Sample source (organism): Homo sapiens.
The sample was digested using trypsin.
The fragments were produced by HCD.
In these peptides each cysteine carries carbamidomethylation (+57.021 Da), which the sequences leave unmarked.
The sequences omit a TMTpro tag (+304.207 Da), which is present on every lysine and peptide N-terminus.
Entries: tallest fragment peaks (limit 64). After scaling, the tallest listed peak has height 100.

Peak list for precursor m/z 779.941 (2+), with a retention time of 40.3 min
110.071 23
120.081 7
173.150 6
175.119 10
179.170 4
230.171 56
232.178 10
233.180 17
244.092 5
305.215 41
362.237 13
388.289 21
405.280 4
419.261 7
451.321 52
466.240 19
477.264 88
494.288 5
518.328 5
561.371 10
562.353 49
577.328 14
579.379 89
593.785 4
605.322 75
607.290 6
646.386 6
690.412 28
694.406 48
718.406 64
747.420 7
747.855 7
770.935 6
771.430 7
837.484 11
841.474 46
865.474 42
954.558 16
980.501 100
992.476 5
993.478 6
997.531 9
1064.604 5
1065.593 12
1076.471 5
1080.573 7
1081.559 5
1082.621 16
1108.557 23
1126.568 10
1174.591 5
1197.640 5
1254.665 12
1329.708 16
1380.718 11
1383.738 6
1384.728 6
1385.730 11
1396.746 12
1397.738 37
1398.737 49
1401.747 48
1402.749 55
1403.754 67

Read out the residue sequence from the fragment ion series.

From precursor m/z 779.941 and charge 2+, the neutral mass comes to 1557.867 Da.

y series, C-terminal end first, starting from the mass of water plus a proton (19.018):
y1 451.321: +432.303 = K(+304.21)
y2 579.379: +128.058 = Q
y3 694.406: +115.027 = D
y4 841.474: +147.068 = F
y5 954.558: +113.084 = L/I
y6 1082.621: +128.063 = Q
y7 1197.640: +115.019 = D
Mass difference, last y ion to MH+: 361.23 = G with the terminal +304.21

The b-ion series, read from the N-terminus, with a start of 1.007 (one proton):
b1 362.237: +361.230 = G with the terminal +304.21
b2 477.264: +115.027 = D
b3 605.322: +128.058 = Q
b4 718.406: +113.084 = L/I
b5 865.474: +147.068 = F
b6 980.501: +115.027 = D
b7 1108.557: +128.056 = Q
Spacing between the final b ion and MH+ minus water: 432.31 = K(+304.21)

Match = GDQLFDQK, mass (calc.) = 1557.865 Da. The ladders do not distinguish L from I.

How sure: 99%
Interpreted peaks: 980.501 b6, 579.379 y2, 477.264 b2, 605.322 b3, 718.406 b4, 451.321 y1, 562.353 y2-NH3, 694.406 y3, 841.474 y4, 865.474 b5, 305.215 tag ion, 690.412 a4, 1108.557 b7, 1082.621 y6, 954.558 y5, 577.328 a3, 362.237 b1, 1065.593 y6-NH3, 837.484 a5, 561.371 y2-H2O, 771.430 p-NH3^2+, 120.081 imm F, 770.935 p-H2O^2+, 1064.604 y6-H2O, 1197.640 y7, 244.092 int(DQ)